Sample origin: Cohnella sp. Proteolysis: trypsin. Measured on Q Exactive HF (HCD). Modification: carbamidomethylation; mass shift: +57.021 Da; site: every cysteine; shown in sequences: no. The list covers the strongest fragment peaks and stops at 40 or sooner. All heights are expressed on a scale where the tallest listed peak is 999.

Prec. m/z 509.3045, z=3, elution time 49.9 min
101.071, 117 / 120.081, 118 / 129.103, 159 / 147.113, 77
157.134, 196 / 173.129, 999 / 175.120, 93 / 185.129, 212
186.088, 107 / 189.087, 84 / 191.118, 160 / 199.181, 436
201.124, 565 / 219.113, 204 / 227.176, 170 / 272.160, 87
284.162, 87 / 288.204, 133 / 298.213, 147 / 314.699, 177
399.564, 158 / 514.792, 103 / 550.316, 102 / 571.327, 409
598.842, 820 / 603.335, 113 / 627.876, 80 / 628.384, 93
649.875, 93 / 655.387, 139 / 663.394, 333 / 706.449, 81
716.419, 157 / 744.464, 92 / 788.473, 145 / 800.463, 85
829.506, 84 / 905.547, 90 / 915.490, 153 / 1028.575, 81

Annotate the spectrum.
157.134: internal-AI-CO | 173.129: a2+ | 175.120: y1+ | 185.129: internal-AI | 199.181: internal-IL-CO | 201.124: b2+ | 227.176: internal-IL | 272.160: b3+ | 288.204: y2+ | 298.213: internal-AIL | 514.792: y9++ | 571.327: y5+ | 627.876: y11++ | 628.384: y11++ isotope | 663.394: y12++ | 800.463: y7+ | 915.490: y8+ | 1028.575: y9+

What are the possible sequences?
#1 TVAILLDTKGPEIR [99%]

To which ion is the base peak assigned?
That's a2+ at m/z 173.129, in other words the first 2 residues (TV), charge 1+, minus CO.

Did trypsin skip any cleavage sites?
missed=1; after K9.

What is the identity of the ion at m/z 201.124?
The ion at m/z 201.124 is b2+, corresponding to the first 2 residues (TV), charge 1+.

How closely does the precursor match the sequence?
A theoretical m/z of 509.3031 puts the error at +2.7 ppm.